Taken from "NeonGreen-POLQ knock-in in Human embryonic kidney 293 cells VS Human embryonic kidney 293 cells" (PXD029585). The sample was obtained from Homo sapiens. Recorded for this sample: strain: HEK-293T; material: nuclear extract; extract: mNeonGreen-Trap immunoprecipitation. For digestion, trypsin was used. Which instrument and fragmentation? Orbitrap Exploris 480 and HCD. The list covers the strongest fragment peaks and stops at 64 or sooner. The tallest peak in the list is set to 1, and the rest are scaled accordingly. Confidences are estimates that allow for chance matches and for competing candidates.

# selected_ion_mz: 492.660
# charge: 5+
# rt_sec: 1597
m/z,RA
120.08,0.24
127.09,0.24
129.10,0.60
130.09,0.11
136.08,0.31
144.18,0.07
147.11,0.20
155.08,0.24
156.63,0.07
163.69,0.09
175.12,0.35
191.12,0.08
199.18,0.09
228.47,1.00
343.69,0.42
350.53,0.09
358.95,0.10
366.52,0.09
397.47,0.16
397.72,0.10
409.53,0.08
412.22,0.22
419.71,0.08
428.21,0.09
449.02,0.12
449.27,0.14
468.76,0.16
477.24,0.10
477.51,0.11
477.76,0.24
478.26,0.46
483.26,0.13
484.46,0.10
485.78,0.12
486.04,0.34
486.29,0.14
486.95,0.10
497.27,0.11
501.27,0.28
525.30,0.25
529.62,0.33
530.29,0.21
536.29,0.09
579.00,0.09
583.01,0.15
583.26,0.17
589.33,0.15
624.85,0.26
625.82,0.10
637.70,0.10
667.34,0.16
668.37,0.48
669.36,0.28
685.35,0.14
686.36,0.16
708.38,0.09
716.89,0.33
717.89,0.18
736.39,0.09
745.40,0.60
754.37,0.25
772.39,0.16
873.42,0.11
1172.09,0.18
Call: KPSSTPSSTPGPSAQIIHPSNGRR (prob. 99%)
PTMs: none
Chemical formula: C103H171N35O35
Theoretical neutral mass: 2458.2677 Da
Share of listed intensity explained: 51%
Bond coverage: 15 of 23
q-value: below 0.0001
Source protein: Lysine-specific demethylase 4D (KDM4D, Q6B0I6)
Location: 428-451
Fragment ions:
int PG-CO: 127.09
y3+++: 130.09
int PG: 155.08
y1: 175.12
y6++: 343.69
y9+++: 350.53
y7++: 412.22
b9-H2O++: 428.21
y8++: 468.76
b10-NH3++: 477.24
y13+++: 478.26
b5-H2O: 483.26
y14+++: 497.27
b5: 501.27
y9++: 525.30
y15+++: 529.62
y10++: 589.33
y11++: 624.85
b7-H2O: 667.34
y12++: 668.37
b7: 685.35
y6: 686.36
y13-NH3++: 708.38
y13++: 716.89
y14-H2O++: 736.39
y14++: 745.40
b8-H2O: 754.37
b8: 772.39
b9: 873.42